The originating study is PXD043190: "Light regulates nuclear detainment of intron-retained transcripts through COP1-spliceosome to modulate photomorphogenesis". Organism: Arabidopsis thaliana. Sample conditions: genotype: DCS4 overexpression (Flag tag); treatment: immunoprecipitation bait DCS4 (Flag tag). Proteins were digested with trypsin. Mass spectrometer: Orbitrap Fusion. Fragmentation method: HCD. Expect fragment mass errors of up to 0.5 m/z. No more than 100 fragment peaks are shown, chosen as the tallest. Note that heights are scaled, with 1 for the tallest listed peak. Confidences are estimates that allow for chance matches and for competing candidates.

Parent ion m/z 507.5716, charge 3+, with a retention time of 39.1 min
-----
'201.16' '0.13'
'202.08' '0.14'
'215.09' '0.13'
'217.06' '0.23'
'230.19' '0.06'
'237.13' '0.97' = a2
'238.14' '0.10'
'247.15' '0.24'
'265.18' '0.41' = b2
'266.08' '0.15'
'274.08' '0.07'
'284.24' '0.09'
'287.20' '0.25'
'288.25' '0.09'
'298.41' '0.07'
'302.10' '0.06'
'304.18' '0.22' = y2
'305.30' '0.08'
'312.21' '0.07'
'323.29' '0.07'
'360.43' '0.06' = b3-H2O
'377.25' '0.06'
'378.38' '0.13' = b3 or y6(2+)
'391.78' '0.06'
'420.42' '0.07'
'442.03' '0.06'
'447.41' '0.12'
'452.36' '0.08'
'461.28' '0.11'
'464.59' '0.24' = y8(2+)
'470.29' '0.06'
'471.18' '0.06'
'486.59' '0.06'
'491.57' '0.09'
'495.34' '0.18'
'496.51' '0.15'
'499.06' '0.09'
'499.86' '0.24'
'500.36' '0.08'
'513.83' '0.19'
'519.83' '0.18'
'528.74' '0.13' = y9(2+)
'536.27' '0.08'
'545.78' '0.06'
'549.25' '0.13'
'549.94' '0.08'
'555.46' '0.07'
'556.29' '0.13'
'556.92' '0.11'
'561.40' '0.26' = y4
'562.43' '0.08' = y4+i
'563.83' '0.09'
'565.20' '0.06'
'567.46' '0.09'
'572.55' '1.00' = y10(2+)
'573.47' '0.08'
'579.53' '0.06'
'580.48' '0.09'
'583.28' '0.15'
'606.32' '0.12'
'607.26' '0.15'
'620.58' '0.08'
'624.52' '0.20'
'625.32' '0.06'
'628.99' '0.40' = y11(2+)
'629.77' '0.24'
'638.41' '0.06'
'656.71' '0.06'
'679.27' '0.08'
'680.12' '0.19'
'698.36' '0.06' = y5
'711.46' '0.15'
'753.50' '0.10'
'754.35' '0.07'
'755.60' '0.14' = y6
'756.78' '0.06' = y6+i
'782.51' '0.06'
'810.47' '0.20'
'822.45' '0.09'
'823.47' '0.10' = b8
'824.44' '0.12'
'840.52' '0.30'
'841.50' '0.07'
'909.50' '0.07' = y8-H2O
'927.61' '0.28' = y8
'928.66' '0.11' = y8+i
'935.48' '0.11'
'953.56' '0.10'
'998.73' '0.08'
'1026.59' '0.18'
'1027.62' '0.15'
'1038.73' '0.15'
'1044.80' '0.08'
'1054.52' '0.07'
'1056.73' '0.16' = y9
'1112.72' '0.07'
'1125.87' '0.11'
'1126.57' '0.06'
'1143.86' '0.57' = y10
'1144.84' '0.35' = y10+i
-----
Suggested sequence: YTISEGDGHKEWV - 99%
PTMs: none; Formula: C68H97N17O23; Calculated monoisotopic mass: 1519.6943 Da; Error: -0.9 ppm; Share of listed intensity explained: 40%; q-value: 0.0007; Precursor neutral mass: 1519.693 Da